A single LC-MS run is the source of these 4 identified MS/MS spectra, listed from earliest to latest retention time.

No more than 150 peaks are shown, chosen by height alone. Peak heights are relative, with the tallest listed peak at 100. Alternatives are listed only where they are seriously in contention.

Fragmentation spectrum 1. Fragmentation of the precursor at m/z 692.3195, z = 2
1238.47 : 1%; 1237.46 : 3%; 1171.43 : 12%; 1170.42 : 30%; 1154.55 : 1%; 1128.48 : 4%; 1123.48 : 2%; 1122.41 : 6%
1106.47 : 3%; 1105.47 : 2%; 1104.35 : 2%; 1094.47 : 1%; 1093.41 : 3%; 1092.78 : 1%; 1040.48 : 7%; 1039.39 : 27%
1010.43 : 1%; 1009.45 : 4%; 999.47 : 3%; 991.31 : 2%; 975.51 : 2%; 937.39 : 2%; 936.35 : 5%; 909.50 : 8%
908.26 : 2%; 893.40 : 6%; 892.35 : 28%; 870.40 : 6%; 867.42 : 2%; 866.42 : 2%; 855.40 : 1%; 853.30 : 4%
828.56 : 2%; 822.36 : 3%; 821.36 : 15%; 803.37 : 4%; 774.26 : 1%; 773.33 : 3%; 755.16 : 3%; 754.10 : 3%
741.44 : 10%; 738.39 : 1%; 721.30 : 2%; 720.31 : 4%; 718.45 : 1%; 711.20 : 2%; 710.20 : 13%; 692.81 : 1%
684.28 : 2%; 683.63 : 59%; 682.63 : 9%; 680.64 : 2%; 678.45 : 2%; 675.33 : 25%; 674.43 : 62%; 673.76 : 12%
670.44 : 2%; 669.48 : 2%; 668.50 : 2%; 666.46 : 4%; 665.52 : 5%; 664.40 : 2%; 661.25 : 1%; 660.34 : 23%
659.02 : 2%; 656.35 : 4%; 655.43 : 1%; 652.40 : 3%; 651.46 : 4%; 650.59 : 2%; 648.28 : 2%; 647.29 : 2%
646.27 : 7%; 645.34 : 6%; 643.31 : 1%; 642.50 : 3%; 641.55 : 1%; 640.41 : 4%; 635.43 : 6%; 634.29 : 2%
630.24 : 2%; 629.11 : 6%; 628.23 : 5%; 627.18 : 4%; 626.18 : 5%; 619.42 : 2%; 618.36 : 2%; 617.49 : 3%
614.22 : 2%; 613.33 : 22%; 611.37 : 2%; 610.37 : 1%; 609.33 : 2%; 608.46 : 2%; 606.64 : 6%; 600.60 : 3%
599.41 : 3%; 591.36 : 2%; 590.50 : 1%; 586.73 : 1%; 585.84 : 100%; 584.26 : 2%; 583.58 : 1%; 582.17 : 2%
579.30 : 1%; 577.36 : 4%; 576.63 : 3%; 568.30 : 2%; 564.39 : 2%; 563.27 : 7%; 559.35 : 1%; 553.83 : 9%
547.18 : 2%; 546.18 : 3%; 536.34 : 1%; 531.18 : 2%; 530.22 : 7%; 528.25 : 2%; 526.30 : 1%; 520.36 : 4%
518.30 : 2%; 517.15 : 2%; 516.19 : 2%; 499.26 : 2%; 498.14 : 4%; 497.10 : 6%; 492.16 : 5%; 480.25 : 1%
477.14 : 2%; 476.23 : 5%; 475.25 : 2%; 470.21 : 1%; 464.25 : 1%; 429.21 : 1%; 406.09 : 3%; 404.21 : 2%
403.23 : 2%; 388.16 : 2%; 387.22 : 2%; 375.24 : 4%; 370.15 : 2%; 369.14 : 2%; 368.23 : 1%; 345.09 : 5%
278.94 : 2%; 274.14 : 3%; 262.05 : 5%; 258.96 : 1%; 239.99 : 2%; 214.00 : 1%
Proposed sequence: NVMM[Oxidation]AM[Oxidation]PTTIDK
Confidence: 0.99
Molecular formula: C56H98N14O20S3
Calculated monoisotopic mass: 1382.6244 Da
Order taken from the database: N1-V2, P7-T8
Assignments: y2 262.05, b3 345.09, y3 375.24, y4 476.23, y4 M+1 477.14, b4 492.16, b5-NH3 546.18, b5-NH3 M+1 547.18, b5 563.27, b5 M+1 564.39, y10(2+) 585.84, y6-H2O 656.35, y6 674.43, y6 M+1 675.33, precursor-H2O(2+) 683.63, b6 710.20, b6 M+1 711.20, y7-H2O 803.37, y7 821.36, y7 M+1 822.36, y8 892.35, y8 M+1 893.40, b9 1009.45, b9 M+1 1010.43, y9 1039.39, y9 M+1 1040.48, b10-H2O 1104.35, b10-NH3 1105.47, b10 1122.41, b10 M+1 1123.48, y10 1170.42, y10 M+1 1171.43, b11 1237.46, b11 M+1 1238.47

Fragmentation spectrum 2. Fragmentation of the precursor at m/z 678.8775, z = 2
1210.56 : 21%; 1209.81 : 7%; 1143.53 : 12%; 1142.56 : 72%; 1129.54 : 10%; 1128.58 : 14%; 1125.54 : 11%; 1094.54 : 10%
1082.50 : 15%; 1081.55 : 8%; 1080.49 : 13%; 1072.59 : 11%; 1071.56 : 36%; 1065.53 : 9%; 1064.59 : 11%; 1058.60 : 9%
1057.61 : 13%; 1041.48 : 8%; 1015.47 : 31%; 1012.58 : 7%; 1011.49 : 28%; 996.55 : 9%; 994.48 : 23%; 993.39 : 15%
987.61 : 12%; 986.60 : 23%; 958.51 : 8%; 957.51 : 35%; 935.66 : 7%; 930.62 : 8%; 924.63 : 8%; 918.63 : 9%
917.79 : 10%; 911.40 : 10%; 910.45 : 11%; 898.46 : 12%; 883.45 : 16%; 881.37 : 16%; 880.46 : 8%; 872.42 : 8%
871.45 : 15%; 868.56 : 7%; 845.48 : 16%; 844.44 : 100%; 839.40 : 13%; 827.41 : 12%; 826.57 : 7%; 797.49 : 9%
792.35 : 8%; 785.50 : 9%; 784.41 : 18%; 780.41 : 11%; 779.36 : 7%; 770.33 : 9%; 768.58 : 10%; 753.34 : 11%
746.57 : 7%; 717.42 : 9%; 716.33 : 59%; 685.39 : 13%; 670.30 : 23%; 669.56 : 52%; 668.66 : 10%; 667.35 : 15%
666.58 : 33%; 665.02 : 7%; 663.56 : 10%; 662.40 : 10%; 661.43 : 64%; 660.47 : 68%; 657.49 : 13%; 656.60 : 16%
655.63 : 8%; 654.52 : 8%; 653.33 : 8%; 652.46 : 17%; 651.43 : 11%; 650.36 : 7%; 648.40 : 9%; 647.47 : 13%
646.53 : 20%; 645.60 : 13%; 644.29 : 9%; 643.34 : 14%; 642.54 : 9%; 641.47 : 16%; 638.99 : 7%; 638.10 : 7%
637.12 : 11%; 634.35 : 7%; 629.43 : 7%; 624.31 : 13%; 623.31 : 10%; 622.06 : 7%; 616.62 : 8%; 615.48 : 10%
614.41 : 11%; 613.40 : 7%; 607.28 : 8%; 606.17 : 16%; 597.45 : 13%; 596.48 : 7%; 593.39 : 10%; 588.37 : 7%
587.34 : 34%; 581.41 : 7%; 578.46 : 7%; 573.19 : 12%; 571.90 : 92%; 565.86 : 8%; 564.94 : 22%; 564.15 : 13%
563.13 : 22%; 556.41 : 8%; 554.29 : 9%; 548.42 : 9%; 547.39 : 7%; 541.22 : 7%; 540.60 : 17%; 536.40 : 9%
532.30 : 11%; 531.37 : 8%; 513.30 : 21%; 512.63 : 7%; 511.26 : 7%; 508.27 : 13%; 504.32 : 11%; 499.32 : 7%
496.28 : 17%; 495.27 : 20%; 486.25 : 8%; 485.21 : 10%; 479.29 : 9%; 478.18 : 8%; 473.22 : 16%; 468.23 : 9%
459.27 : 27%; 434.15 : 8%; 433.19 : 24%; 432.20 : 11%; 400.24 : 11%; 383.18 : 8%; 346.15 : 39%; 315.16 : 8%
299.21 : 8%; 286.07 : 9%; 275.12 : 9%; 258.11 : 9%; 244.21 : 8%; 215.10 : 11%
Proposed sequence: TIANLQEQIAQK
Confidence: 0.99
Molecular formula: C58H101N17O20
Calculated monoisotopic mass: 1355.7409 Da
Order taken from the database: T1-I2
Assignments: b2 215.10, a3 or y2-NH3 258.11, y2 275.12, b3 286.07, y3 346.15, b4-NH3 383.18, b4 400.24, y4 459.27, b5-H2O 495.27, b5 513.30, y10(2+) 571.90, y5 587.34, y5 M+1 588.37, a6 613.40, b6-H2O 623.31, b6-NH3 624.31, precursor-H2O(2+) 669.56, y6 716.33, y6 M+1 717.42, b7-NH3 753.34, b7 770.33, y7-NH3 827.41, y7 844.44, y7 M+1 845.48, b8-H2O 880.46, b8-NH3 881.37, b8 898.46, y8 957.51, y8 M+1 958.51, b9-NH3 994.48, b9 1011.49, b9 M+1 1012.58, b10-H2O 1064.59, y9 1071.56, y9 M+1 1072.59, b10 1082.50, y10-NH3 1125.54, y10 1142.56, y10 M+1 1143.53, b11 1210.56

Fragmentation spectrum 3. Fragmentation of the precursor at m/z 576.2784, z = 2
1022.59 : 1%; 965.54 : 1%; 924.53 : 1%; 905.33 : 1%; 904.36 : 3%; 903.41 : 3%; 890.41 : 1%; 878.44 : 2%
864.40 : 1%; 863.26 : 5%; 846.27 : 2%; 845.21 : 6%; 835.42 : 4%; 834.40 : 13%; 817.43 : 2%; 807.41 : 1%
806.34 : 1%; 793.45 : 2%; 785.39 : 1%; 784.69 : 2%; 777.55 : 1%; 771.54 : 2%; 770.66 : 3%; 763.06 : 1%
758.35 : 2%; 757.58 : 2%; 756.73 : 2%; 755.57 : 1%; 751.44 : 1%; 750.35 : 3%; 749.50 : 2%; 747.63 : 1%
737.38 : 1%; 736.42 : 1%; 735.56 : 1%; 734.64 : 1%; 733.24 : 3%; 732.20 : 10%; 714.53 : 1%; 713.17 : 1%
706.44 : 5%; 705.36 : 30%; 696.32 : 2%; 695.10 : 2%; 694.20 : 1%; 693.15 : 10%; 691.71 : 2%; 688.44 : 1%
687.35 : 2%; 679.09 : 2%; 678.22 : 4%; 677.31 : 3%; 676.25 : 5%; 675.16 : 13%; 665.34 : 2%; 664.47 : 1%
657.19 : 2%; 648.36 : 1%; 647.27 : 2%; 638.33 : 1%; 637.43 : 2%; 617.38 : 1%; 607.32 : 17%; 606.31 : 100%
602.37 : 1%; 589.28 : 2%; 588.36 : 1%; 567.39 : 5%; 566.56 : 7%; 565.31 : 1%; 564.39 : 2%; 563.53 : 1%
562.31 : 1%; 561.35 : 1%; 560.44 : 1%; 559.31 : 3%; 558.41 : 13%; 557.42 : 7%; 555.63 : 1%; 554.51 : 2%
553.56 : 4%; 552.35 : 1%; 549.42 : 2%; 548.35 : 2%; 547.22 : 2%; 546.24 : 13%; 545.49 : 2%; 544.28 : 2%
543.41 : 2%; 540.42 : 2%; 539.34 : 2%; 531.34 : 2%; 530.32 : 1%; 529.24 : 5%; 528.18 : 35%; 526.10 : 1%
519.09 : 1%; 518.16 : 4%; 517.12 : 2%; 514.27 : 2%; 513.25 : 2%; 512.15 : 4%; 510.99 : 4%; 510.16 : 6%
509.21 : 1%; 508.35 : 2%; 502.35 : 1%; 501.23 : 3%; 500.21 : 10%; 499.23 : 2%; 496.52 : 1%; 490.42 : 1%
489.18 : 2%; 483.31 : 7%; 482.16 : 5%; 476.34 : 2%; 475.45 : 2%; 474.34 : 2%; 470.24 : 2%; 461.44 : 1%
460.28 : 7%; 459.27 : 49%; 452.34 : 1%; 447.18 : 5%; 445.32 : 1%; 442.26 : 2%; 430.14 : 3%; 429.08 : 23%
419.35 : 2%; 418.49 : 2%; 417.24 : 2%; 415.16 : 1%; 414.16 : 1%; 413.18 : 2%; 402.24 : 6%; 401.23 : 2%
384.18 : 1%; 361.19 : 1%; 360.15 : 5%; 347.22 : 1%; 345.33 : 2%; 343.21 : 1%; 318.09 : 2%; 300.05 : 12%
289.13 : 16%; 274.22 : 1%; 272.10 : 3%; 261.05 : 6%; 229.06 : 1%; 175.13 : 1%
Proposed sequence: EGMEVFGINR
Confidence: 0.99
Molecular formula: C49H78N14O16S
Calculated monoisotopic mass: 1150.5441 Da
Order taken from the database: E1-G2, N9-R10
Assignments: y2-NH3 272.10, y2 289.13, b3-H2O 300.05, y3 402.24, b4-H2O 429.08, y4-NH3 442.26, b4 447.18, y4 459.27, y4 M+1 460.28, y8(2+) 483.31, a5 518.16, b5-H2O 528.18, b5-H2O M+1 529.24, b5 546.24, b5 M+1 547.22, y5-NH3 589.28, y5 606.31, y5 M+1 607.32, b6-H2O 675.16, b6-H2O M+1 676.25, b6 693.15, b6 M+1 694.20, y6 705.36, y6 M+1 706.44, b7-H2O 732.20, b7-H2O M+1 733.24, b7 750.35, b7 M+1 751.44, y7 834.40

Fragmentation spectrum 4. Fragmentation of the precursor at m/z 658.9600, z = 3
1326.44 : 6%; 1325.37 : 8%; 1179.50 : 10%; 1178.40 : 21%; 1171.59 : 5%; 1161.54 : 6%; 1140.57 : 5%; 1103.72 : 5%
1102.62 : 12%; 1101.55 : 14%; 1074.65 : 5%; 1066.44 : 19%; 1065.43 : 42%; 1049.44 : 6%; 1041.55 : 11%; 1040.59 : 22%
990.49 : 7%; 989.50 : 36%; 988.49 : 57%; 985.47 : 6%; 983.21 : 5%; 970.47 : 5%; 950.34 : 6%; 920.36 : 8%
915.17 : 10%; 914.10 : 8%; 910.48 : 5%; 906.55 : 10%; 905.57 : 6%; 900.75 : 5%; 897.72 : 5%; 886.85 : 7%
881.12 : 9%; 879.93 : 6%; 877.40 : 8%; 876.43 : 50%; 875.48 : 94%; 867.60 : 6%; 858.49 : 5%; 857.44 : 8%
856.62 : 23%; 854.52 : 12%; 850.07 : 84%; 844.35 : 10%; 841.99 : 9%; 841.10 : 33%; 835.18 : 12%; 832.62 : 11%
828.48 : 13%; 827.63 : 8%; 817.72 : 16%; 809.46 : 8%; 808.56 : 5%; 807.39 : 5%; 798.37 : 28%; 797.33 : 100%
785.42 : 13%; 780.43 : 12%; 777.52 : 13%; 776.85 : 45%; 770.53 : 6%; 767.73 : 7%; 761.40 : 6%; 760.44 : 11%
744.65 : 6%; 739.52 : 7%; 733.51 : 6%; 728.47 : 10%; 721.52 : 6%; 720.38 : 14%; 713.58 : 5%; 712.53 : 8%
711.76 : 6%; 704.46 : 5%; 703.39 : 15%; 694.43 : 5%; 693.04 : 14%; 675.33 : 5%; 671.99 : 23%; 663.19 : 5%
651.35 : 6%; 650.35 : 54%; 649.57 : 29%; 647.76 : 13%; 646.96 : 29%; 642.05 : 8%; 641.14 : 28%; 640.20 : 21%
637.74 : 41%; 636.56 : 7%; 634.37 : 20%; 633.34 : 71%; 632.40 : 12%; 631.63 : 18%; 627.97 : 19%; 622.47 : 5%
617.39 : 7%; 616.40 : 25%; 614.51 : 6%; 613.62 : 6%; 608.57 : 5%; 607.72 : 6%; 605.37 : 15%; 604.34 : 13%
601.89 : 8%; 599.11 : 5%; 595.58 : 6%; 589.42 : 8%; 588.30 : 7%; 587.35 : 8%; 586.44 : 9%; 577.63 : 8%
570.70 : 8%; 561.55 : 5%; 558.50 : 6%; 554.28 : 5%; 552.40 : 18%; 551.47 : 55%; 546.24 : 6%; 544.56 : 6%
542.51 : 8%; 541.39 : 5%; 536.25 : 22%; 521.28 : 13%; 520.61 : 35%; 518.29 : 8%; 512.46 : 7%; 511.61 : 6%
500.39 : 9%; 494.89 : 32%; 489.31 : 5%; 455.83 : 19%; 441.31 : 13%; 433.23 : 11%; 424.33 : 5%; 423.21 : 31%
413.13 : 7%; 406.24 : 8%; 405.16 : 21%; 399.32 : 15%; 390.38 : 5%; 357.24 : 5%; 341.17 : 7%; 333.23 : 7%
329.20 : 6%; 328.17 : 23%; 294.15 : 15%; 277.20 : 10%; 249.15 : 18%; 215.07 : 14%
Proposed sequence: YIENISDDDIM[Oxidation]NLEM[Oxidation]K
Confidence: 0.99
Molecular formula: C82H131N19O33S2
Calculated monoisotopic mass: 1973.8598 Da
Order taken from the database: none
Assignments: a2 249.15, b2 277.20, y2 294.15, y6(2+) 399.32, y3-H2O 405.16, y3 423.21, y3 M+1 424.33, y7(2+) 455.83, y4-H2O 518.29, y4 536.25, y9(2+) 570.70, a5 605.37, b5 633.34, b5 M+1 634.37, y5 650.35, y5 M+1 651.35, y11(2+) 671.99, b6-NH3 703.39, b6-NH3 M+1 704.46, b6 720.38, b6 M+1 721.52, y12(2+) 728.47, b13(2+) 776.85, y13(2+) 785.42, y6 797.33, y6 M+1 798.37, b14(2+) or y14-H2O(2+) 841.10, y14(2+) 850.07, y15(2+) 906.55, y7 910.48, b15(2+) 915.17, b8 950.34, b9 1065.43, b9 M+1 1066.44, y9 1140.57

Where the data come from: The protease used was trypsin. Acquisition: CID on LTQ Orbitrap Velos. The fragment scans are low resolution (about ±0.5 m/z).